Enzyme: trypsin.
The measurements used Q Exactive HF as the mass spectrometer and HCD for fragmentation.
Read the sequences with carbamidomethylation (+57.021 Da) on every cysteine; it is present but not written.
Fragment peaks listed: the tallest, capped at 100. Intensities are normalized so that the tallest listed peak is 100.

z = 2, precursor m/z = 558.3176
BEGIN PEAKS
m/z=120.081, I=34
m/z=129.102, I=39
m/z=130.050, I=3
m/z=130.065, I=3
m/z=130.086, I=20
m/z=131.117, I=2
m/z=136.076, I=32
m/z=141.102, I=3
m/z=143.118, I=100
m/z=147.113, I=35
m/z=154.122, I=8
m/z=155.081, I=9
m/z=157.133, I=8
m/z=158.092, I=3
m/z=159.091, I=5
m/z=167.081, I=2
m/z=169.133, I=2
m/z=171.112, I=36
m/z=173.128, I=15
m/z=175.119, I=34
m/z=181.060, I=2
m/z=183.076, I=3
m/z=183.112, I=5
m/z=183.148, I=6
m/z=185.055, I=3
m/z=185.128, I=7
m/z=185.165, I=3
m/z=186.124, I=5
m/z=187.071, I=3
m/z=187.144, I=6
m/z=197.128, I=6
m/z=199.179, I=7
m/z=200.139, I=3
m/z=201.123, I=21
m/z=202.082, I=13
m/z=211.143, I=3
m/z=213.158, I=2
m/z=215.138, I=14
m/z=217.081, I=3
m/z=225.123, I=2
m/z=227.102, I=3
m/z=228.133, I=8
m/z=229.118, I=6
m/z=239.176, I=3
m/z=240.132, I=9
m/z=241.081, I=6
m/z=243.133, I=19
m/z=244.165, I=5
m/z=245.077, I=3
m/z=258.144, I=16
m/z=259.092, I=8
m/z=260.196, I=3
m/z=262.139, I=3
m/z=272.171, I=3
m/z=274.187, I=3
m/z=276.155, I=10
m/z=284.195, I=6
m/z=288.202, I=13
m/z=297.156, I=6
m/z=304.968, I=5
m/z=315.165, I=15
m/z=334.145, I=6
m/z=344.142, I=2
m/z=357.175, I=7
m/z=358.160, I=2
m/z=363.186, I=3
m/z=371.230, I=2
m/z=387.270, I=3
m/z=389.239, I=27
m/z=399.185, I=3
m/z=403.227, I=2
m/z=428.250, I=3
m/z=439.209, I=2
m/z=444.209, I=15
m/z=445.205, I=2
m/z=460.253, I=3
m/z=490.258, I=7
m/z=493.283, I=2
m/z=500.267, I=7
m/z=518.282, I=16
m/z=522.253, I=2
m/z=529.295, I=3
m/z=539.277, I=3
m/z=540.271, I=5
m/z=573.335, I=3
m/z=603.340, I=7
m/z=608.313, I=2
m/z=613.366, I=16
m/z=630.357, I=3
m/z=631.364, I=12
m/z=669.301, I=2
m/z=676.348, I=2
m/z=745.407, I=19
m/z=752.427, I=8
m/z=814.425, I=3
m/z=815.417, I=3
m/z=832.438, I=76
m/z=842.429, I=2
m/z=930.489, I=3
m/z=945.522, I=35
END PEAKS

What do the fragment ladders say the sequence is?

Precursor: m/z 558.3176; charge: 2+; neutral mass: 1114.621 Da.

y ladder, read from the C-terminal end, beginning with water plus a proton (19.018):
y1 147.113: +128.095 = K
y2 276.155: +129.042 = E
y3 389.239: +113.084 = L/I
y4 518.282: +129.043 = E
y5 631.364: +113.082 = L/I
y6 745.407: +114.043 = N
y7 832.438: +87.031 = S
y8 945.522: +113.084 = L/I
Subtracting the last y ion from MH+: 170.11 = possibly A + V, or G + L/I (order not shown)

Take a proton (1.007) as the start and read the b series from the N-terminus:
b2 171.112: +170.105 = possibly A + V, or G + L/I (order not shown)
b3 284.195: +113.083 = L/I
b4 371.230: +87.035 = S

What the steps support is {170.105}LSNLELEK; they leave the rest open. Mass does not tell L from I, so L stands for either.

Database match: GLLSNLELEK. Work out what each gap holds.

Gap 170.105 -> GL (170.106)
The peptide's calculated mass is 1114.623 Da.

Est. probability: 99%
Peak identities: {"y1-H2O+": 129.102, "y1-NH3+": 130.086, "a2+": 143.118, "y1+": 147.113, "b2+": 171.112, "int LS-CO": 173.128, "int LS-H2O": 183.112, "int NL-CO": 200.139, "int LS": 201.123, "int SN": 202.082, "int LE-CO": 215.138, "int LE-H2O": 225.123, "int NL": 228.133, "int LE": 243.133, "y2-H2O+": 258.144, "y2+": 276.155, "b3+": 284.195, "int LSN-H2O": 297.156, "int LSN": 315.165, "int NLE": 357.175, "b4+": 371.230, "y3+": 389.239, "int LLSN": 428.250, "int SNLE": 444.209, "y4-H2O+": 500.267, "y4+": 518.282, "y5+": 631.364, "y6+": 745.407, "y7-H2O+": 814.425, "y7-NH3+": 815.417, "y7+": 832.438, "y8+": 945.522}